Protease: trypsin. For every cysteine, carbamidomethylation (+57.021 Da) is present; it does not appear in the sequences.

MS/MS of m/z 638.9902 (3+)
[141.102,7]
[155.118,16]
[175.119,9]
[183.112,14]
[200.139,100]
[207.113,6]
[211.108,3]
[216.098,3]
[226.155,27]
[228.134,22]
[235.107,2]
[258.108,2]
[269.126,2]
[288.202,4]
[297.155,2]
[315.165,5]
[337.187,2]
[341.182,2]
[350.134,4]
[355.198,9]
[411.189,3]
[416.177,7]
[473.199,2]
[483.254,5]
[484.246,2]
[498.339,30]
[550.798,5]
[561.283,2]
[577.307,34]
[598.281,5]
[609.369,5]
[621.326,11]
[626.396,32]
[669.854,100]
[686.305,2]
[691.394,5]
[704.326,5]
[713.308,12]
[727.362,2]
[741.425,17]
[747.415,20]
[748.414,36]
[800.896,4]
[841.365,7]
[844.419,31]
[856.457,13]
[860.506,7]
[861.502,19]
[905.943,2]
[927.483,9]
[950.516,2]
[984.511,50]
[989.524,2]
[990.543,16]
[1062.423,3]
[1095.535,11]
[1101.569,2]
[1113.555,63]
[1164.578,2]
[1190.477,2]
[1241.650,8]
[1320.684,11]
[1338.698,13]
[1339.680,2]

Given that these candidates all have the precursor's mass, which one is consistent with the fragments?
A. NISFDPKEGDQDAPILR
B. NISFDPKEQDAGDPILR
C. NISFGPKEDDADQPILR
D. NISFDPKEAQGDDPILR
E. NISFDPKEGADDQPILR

The answer is NISFDPKEGADDQPILR, option E.

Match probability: 0.99
Fragment ions: 669.854 = y12++; 200.139 = a2+; 1113.555 = y10+; 984.511 = y9+; 626.396 = y5+; 844.419 = y15++; 498.339 = y4+; 226.155 = int. PK; 228.134 = b2+; 741.425 = y6+; 856.457 = y7+; 1338.698 = y12+; 1320.684 = y12-H2O+; 621.326 = y11++; 1095.535 = y10-H2O+; 175.119 = y1+; 927.483 = y8+; 355.198 = int. PKE; 1241.650 = y11+; 207.113 = int. SF-CO; 598.281 = int. PKEGAD; 483.254 = int. PKEGA; 609.369 = y5-NH3+; 315.165 = b3+; 800.896 = y14++; 350.134 = int. SFD; 288.202 = y2+; 211.108 = b2-NH3+; 235.107 = int. SF; 727.362 = y13++; 337.187 = int. PKE-H2O; 258.108 = int. EGA; 484.246 = y9-NH3++; 341.182 = int. DPK; 297.155 = b3-H2O+